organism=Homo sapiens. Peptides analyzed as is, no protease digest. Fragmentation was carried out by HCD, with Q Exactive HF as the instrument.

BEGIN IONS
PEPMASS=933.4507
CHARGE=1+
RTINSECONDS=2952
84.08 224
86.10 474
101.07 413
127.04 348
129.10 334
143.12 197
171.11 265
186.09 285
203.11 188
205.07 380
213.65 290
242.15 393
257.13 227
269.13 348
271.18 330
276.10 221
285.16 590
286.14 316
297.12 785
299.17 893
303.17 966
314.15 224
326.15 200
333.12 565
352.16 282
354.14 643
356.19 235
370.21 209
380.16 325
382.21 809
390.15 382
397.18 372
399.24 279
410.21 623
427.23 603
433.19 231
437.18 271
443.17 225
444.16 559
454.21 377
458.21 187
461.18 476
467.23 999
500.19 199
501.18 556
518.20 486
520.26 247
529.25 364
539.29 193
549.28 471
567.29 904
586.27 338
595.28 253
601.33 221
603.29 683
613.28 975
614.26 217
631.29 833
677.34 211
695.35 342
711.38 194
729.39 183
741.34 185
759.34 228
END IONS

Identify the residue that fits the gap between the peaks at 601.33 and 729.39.
The gap is 128.06, which matches glutamine (Q), residue mass 128.06.

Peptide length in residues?
Peptide length = 10 residues.

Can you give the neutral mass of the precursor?
The calculation (m/z − 1.00728) × 1 returns 932.443 Da.

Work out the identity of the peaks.
y3 (303.17), y7 (601.33), y8 (729.39), b2 (205.07), b3 (333.12), b4 (390.15), b5 (461.18), b6 (518.20), b7 (631.29), b8 (759.34), y3-H2O (285.16), b3-CH4SO (269.13), b4-CH4SO (326.15), b5-CH4SO (397.18), b5-H2O (443.17), b5-NH3 (444.16), b6-CH4SO (454.21), b6-H2O (500.19), b6-NH3 (501.18), b7-CH4SO (567.29), b7-H2O (613.28), b7-NH3 (614.26), b8-CH4SO (695.35), b8-H2O (741.34), a5 (433.19), a7 (603.29), internal GAG (186.09), internal AGI (242.15), internal QGA (257.13), internal GIQ (299.17), internal QGAG (314.15), internal GIQG (356.19), internal AGIQ (370.21), imm. L/I (86.10), imm. Q (101.07)

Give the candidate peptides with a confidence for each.
- GM[+15.9949]QGAGIQGV (very strong)

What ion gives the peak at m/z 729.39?
The m/z 729.39 peak is y8, meaning the last 8 residues (QGAGIQGV), charge 1+.